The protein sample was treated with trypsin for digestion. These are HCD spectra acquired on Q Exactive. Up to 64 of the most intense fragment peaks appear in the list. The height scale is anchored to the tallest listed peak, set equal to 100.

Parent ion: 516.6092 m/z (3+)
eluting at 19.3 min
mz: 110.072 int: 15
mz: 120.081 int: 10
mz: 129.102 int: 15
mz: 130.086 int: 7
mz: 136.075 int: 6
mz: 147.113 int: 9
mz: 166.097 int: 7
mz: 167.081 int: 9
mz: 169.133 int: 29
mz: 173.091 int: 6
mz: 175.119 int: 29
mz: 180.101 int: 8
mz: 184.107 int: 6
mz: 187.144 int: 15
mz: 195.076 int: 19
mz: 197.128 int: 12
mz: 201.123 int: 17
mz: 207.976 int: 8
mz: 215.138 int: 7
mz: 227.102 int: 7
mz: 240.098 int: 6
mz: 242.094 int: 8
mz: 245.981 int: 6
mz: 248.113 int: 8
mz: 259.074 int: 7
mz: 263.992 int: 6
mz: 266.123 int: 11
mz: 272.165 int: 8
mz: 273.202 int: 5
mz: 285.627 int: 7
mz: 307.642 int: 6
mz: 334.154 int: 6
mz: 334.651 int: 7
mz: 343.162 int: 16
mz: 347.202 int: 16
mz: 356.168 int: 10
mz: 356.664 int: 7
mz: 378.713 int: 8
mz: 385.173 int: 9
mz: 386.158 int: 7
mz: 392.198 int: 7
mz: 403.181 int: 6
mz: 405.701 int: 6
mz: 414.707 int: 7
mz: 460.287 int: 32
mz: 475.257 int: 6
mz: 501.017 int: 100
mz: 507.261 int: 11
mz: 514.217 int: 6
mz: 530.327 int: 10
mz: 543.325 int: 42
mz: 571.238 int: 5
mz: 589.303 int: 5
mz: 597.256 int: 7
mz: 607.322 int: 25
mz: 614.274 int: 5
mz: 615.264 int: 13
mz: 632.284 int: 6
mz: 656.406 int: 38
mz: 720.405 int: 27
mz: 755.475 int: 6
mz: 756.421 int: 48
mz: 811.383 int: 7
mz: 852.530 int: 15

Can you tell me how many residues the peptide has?
13 residues.

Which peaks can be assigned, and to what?
y1 175.12; y3 347.20; y4 460.29; y5 607.32; y6 720.41; b2 266.12; b3 403.18; b5 632.28; b7^2 414.71; y5-64 543.33; y5-18 589.30; y6-64 656.41; y7-64 755.48; y8-64 852.53; b2-18 248.11; b3-18 385.17; b3-17 386.16; b4-17 514.22; b5-18 614.27; b5-17 615.26; b5-18^2 307.64; b6-18^2 356.17; b6-17^2 356.66; b7-17 811.38; b7-18^2 405.70; internal-IM(+15.99)LT 475.26; imm(H) 110.07

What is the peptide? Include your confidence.
QHHQTPVIM(+15.99)LTAR
Posterior probability: 99%